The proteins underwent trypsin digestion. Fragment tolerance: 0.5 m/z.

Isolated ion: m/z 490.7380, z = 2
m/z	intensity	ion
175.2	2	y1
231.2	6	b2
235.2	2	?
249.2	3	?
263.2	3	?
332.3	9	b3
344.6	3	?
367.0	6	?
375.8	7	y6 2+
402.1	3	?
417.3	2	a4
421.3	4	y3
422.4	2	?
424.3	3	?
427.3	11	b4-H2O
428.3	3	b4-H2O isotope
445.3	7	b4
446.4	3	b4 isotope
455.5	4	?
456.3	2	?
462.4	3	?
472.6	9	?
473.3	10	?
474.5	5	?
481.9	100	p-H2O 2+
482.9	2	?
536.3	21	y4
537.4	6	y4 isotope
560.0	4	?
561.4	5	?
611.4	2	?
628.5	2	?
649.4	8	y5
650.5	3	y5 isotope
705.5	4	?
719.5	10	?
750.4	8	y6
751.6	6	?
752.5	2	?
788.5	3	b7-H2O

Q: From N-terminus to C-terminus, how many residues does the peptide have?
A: A total of 8 residues.

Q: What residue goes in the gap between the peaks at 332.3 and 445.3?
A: The distance between the peaks is 113.0, which fits the residue mass of leucine or isoleucine (L/I), 113.1.

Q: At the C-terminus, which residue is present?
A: Arginine (R).

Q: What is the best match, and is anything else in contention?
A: DDTLDFVR
Confidence: 0.99

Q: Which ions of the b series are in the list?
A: b2, b3 and b4.

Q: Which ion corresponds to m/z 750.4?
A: The ion observed at m/z 750.4 is y6. It represents the last 6 residues (TLDFVR), charge 1+.

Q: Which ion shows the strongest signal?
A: The identity of the m/z 481.9 peak is p-H2O 2+: the whole peptide after loss of water.